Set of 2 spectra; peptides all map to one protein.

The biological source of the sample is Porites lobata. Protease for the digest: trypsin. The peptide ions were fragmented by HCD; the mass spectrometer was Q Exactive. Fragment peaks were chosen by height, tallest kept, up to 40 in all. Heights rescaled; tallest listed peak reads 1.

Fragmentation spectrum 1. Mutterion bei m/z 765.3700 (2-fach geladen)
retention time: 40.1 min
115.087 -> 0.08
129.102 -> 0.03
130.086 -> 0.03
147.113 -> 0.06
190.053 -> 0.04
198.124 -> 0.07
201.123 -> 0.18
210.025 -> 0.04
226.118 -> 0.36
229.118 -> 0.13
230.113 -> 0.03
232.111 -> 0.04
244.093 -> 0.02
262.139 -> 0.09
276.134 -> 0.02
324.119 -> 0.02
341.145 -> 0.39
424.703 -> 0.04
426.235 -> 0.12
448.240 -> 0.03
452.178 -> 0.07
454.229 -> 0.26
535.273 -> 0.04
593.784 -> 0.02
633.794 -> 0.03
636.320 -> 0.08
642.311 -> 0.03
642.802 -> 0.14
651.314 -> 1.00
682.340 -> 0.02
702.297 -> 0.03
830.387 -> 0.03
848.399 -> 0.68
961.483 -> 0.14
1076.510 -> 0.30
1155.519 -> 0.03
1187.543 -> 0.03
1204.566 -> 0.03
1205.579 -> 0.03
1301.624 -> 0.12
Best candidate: VEPQDLPDTSSVDK 99%
Assignments:
y1-H2O: 129.10
y1-NH3: 130.09
y1: 147.11
int(PQ-CO): 198.12
a2: 201.12
int(PQ): 226.12
b2: 229.12
int(QD): 244.09
y2: 262.14
int(PQD): 341.15
y8++: 424.70
a4: 426.24
y4: 448.24
b4: 454.23
y5: 535.27
y11-H2O++: 593.78
y6: 636.32
y12-H2O++: 642.31
y12-NH3++: 642.80
y12++: 651.31
b6: 682.34
y8-H2O: 830.39
y8: 848.40
y9: 961.48
y10: 1076.51
y11-NH3: 1187.54
y11: 1204.57
y11 13C: 1205.58
y12: 1301.62

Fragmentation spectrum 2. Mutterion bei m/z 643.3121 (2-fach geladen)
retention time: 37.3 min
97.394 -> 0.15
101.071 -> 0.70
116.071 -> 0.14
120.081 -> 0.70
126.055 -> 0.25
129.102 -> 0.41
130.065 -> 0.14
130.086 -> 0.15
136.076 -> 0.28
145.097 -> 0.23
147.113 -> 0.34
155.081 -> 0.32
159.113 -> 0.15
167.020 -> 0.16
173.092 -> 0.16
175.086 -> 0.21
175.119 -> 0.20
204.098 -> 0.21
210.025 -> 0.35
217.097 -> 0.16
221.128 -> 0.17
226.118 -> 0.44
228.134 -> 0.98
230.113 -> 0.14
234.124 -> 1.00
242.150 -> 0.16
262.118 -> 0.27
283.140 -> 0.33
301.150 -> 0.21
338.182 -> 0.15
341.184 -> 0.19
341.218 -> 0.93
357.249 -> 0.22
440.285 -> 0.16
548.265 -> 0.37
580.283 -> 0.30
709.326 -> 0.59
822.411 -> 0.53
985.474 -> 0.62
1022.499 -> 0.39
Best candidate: ATQYLENQYR 99%
Assignments:
imm(Q): 101.07
imm(Y): 136.08
a2: 145.10
b2-H2O: 155.08
b2: 173.09
y1: 175.12
b3-H2O: 283.14
b3: 301.15
y2: 338.18
y8-H2O++: 548.27
y4: 580.28
y5: 709.33
y6: 822.41
y7: 985.47

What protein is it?
NTR domain-containing protein (PLOB_00000669, A0ABN8N6Q1).